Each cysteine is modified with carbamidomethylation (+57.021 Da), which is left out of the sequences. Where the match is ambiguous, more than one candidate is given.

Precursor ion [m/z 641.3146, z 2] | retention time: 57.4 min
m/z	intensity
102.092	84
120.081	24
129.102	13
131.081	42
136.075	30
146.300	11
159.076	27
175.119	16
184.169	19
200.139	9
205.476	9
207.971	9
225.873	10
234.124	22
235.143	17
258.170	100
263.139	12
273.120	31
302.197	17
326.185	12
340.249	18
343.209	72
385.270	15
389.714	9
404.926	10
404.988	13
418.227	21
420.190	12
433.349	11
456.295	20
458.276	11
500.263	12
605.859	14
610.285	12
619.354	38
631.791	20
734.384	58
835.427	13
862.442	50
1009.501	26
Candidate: SANFQDYLPAR - confident, 99%
PTMs: none | Chemical formula: C57H84N16O18 | Monoisotopic mass: 1280.6149 Da | Share of listed intensity explained: 44% | Protein match: Origin recognition complex subunit 1 (ORC1, P54784) | Position in protein: 442-452 | Precursor neutral mass: 1280.615 Da | Order not fixed by the main ion series: S1-A2, P9-A10
Fragment matches: 120.08 (immonium F) | 131.08 (a_2) | 136.08 (immonium Y) | 159.08 (b_2) | 175.12 (y_1) | 273.12 (b_3) | 326.19 (y_3-17) | 343.21 (y_3) | 420.19 (b_4) | 456.30 (y_4) | 619.35 (y_5) | 734.38 (y_6) | 862.44 (y_7)

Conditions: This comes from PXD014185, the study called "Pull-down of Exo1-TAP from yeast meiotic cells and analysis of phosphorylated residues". The sample was obtained from Saccharomyces cerevisiae. Conditions of this sample: strain: VBD2070; material: meiotic cells; genotype: ndt80 deletion, Exo1-TAP, inducible CDC5; treatment: CDC5 induction; time: 8 h 15 min in meiosis (1 h 15 min after CDC5 induction); medium: sporulation medium; extract: Exo1-TAP pull-down, excised gel band. The peptides result from digestion with trypsin. Precursors were fragmented using HCD; instrument: Q Exactive HF-X.